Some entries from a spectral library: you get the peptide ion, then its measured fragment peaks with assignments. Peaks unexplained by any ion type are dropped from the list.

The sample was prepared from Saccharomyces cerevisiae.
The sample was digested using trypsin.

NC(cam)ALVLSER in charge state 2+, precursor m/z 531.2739
133.0433 | 52 "immonium C(cam)"
158.0927 | 60 "y1-NH3+"
173.1287 | 39 "internal LS-CO"
175.1191 | 160 "y1+"
201.1239 | 30 "internal LS"
232.0751 | 61 "internal C(cam)A"
247.0867 | 81 "a2+"
258.0533 | 77 "b2-NH3+"
275.0815 | 574 "b2+"
284.1970 | 40 "internal ALV"
318.1264 | 33 "a3+"
329.0915 | 105 "b3-NH3+"
345.1605 | 54 "internal C(cam)AL"
346.1187 | 372 "b3+"
374.1658 | 55 "y3-NH3+"
391.1946 | 196 "y3+"
442.1744 | 37 "b4-NH3+"
459.2016 | 86 "b4+"
504.2787 | 571 "y4+"
603.3466 | 758 "y5+"
716.4301 | 783 "y6+"
787.4677 | 999 "y7+"
947.4999 | 62 "y8+"
Probability correct: 99%

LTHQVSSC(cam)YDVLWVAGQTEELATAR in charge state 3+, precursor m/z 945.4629
159.0913 | 536 "immonium W"
175.1193 | 99 "y1+"
258.1595 | 115 "internal WV-CO"
279.0963 | 61 "internal YD"
286.1535 | 75 "internal WV"
418.2468 | 150 "y4+"
439.1283 | 87 "internal C(cam)YD"
480.2607 | 156 "b4+"
531.3242 | 90 "y5+"
579.3254 | 173 "b5+"
596.2596 | 268 "b10++"
648.3503 | 75 "b6-H2O+"
660.3674 | 149 "y6+"
789.4088 | 129 "y7+"
890.4590 | 211 "y8+"
1000.5140 | 84 "y9-H2O+"
1018.5154 | 108 "y9+"
1058.5155 | 99 "y10-NH3+"
1075.5365 | 819 "y10+"
1128.5598 | 74 "y11-H2O+"
1146.5729 | 999 "y11+"
1191.5098 | 495 "b10+"
1245.6360 | 356 "y12+"
1290.5845 | 336 "b11+"
1403.6571 | 408 "b12+"
1431.7089 | 232 "y13+"
Probability correct: 99%

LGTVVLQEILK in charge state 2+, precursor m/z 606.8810
129.1022 | 191 "y1-H2O+"
147.1130 | 178 "y1+"
171.1111 | 124 "b2+"
254.1494 | 350 "b3-H2O+"
272.1600 | 230 "b3+"
371.1914 | 191 "internal LQE"
373.2820 | 162 "y3+"
452.2857 | 185 "b5-H2O+"
470.2628 | 122 "internal VLQE"
630.3804 | 164 "y5+"
743.4678 | 488 "y6+"
842.5350 | 999 "y7+"
941.6058 | 187 "y8+"
1099.6738 | 195 "y10+"
Probability correct: 99%

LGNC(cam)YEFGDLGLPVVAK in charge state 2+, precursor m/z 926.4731
169.1331 | 146 "internal PV-CO"
197.1280 | 220 "internal PV"
218.1501 | 184 "y2+"
275.0817 | 130 "internal NC(cam)"
296.1973 | 139 "internal PVV"
317.2188 | 228 "y3+"
343.1626 | 119 "internal GDLG"
445.1926 | 130 "b4+"
513.3406 | 999 "y5+"
683.4409 | 189 "y7+"
968.5768 | 335 "y10+"
1115.6528 | 179 "y11+"
1244.6825 | 180 "y12+"
1407.7550 | 128 "y13+"
Probability correct: 99%

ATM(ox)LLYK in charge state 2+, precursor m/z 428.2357
129.1017 | 999 "y1-H2O+"
130.0860 | 608 "y1-NH3+"
136.0757 | 499 "immonium Y"
145.0964 | 528 "a2+"
147.1124 | 848 "y1+"
310.1759 | 509 "y2+"
320.1303 | 206 "b3+"
374.2089 | 303 "internal M(ox)LL"
423.2605 | 365 "y3+"
536.3497 | 444 "y4+"
619.3811 | 279 "y5-CH4SO+"
Probability correct: 99%